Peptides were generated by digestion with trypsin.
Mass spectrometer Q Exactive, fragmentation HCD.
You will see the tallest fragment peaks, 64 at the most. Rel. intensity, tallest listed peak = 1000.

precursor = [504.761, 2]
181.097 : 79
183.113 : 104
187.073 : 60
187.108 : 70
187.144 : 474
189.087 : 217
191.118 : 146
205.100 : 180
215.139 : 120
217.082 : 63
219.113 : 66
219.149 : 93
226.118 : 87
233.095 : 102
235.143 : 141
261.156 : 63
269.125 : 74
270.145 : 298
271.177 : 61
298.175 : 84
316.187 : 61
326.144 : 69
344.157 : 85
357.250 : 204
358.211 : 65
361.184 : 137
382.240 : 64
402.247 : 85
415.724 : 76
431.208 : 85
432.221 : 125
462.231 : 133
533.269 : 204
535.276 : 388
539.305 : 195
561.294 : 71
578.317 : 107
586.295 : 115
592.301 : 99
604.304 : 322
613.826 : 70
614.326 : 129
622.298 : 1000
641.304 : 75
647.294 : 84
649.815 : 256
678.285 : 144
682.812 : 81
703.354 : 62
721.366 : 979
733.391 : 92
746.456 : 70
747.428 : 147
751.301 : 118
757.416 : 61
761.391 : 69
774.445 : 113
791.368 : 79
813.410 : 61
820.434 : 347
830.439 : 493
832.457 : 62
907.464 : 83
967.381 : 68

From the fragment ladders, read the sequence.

The precursor appears at m/z 504.761 with charge 2+; its neutral mass is 1007.507 Da.

y ladder, read from the C-terminal end, beginning with water plus a proton (19.018):
y 622.298: +603.280 = an unread stretch
y 721.366: +99.068 = V
y 820.434: +99.068 = V
y 907.464: +87.030 = S
From the end of the y ladder to the whole peptide (MH+): 101.05 = T

b fragments, read from the N-terminus, starting with one proton (1.007):
b2 189.087: +188.080 = maybe G + M, or S + T; order not shown
b 561.294: +372.207 = an unread stretch
(MH+ - H2O) less the final b ion: 429.21 = an unread stretch

Across the two ladders, b 561.294 to the complement of y 622.298: 174.07 = maybe S + S

The steps fix TSVV[gap 174.07][gap 429.21], where a mass stands for residues that they leave open.

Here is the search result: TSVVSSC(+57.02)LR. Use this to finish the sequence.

SS accounts for the 174.07 gap (calc. 174.064).
C(+57.02)LR accounts for the 429.21 gap (calc. 429.216).
Total: 1007.507 Da calculated, 1007.507 Da from the precursor.

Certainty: secure
Peak annotations: 189.09 [b2+], 270.15 [b3-H2O+], 271.18 [y2-NH3+], 361.18 [y6++], 431.21 [y3-NH3+], 561.29 [b6+], 622.30 [y5+], 703.35 [y6-H2O+], 721.37 [y6+], 820.43 [y7+], 907.46 [y8+]